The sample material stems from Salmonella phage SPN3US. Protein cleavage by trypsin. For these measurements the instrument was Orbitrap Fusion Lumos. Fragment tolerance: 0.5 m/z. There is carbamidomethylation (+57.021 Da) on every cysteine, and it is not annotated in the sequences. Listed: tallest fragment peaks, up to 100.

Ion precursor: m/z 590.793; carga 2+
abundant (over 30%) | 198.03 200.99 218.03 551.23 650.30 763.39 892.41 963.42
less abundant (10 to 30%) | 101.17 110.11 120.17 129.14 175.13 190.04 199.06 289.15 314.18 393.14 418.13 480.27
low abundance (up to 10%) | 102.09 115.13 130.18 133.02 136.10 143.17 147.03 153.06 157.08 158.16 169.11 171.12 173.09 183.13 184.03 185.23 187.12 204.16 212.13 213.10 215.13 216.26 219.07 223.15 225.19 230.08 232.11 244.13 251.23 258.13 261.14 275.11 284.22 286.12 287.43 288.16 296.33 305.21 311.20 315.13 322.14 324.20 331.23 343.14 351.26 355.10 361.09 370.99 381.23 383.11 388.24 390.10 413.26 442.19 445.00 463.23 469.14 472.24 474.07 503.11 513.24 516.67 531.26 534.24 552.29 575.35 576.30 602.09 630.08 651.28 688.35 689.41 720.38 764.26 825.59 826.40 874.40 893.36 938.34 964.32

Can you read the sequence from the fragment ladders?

The 2+ precursor ion, m/z 590.793, has neutral mass 1179.571 Da.

We read the y series from the C-terminus, starting from water plus a proton (19.018):
y1 175.13: +156.11 = R
y2 322.14: +147.01 = F
y3 393.14: +71.00 = A
y4 480.27: +87.13 = S
y5 551.23: +70.96 = A
y6 650.30: +99.07 = V
y7 763.39: +113.09 = L/I
y8 892.41: +129.02 = E
y9 963.42: +71.01 = A
From: last y ion; to: whole peptide (MH+); difference: 217.16 = possibly C(+57.02) + G (order not shown)

Reading the b ions from the N-terminus, with a proton (1.007) as the start:
b2 218.03: +217.02 = possibly C(+57.02) + G (order not shown)
b3 289.15: +71.12 = A
b4 418.13: +128.98 = E
b5 531.26: +113.13 = L/I

The steps fix [217.02 Da]AELVASAFR, where a mass stands for residues that they leave open. Any L could be I.

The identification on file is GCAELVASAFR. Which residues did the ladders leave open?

217.02 = GC(+57.02) (calculated 217.052)
Its calculated mass is 1179.571 Da, and the precursor gives 1179.571.

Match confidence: confident
What each peak is: imm(F) at 120.17; y1-H2O at 157.08; y1 at 175.13; a2 at 190.04; b2 at 218.03; a3 at 261.14; b3 at 289.15; y2-NH3 at 305.21; y2 at 322.14; a4 at 390.10; y3 at 393.14; b4 at 418.13; y4 at 480.27; b5-H2O at 513.24; b5 at 531.26; y5-NH3 at 534.24; y5 at 551.23; y5 M+1 at 552.29; y6 at 650.30; y6 M+1 at 651.28; y7 at 763.39; y7 M+1 at 764.26; y8-H2O at 874.40; y8 at 892.41; y8 M+1 at 893.36; y9 at 963.42; y9 M+1 at 964.32